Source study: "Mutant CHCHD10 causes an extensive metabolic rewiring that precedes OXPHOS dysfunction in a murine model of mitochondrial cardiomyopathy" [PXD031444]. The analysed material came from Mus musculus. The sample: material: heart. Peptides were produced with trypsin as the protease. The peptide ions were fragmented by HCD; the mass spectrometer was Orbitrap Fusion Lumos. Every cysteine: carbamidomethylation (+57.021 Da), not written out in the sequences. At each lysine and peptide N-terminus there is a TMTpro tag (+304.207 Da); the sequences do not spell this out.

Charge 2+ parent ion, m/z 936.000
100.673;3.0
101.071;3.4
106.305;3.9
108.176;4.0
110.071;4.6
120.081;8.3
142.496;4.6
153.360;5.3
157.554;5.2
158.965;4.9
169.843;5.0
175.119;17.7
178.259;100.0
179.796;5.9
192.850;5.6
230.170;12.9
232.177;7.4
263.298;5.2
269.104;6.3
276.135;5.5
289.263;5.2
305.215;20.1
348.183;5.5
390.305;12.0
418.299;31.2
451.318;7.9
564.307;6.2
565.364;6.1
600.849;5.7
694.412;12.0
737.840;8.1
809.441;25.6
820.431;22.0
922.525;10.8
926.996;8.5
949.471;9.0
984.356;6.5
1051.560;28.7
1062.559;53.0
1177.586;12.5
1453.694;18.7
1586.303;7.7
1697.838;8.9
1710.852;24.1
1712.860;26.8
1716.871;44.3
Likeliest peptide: LFEDLEFQQLER
Confidence: confident
Lower-ranked matches: nothing close
Modifications: only the fixed ones
Calculated monoisotopic mass: 1869.9797 Da
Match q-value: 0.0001
Measured neutral mass: 1869.985 Da
Residues the ladder does not order: F7-E11
Labelled peaks: imm(Q) = 101.071; imm(F) = 120.081; y1 = 175.119; internal FQ = 276.135; intact tag = 305.215; a1 = 390.305; b1 = 418.299; b2 = 565.364; b3 = 694.412; b4 = 809.441; y6 = 820.431; b5 = 922.525; precursor-H2O²⁺ = 926.996; y7 = 949.471; b6 = 1051.560; y8 = 1062.559; y9 = 1177.586; y11 = 1453.694